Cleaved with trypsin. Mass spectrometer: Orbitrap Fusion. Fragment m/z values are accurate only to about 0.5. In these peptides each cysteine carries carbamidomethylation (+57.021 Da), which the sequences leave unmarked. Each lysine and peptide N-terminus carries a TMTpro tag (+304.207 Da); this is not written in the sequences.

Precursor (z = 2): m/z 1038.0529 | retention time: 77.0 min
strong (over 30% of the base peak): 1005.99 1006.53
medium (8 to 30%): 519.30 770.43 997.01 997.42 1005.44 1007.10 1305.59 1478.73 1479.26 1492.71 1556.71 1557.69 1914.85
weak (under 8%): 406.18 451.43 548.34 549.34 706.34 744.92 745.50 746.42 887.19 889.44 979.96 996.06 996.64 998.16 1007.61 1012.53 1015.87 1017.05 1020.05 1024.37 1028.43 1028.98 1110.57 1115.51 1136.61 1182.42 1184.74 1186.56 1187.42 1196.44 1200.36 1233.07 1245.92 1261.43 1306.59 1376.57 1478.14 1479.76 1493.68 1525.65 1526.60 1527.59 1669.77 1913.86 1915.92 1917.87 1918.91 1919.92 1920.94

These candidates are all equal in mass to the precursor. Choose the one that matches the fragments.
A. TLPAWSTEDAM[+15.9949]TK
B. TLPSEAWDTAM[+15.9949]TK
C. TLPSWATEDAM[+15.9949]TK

The answer is C.

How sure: 99%
Identified fragments: 406.18 (b1); 519.30 (b2); 770.43 (y4); 889.44 (b5); 997.42 (y6-NH3); 1028.98 (precursor-H2O++); 1115.51 (y7); 1186.56 (y8); 1187.42 (y8 isotope); 1305.59 (b9); 1306.59 (b9 isotope); 1376.57 (b10); 1556.71 (y11); 1557.69 (y11 isotope); 1669.77 (y12)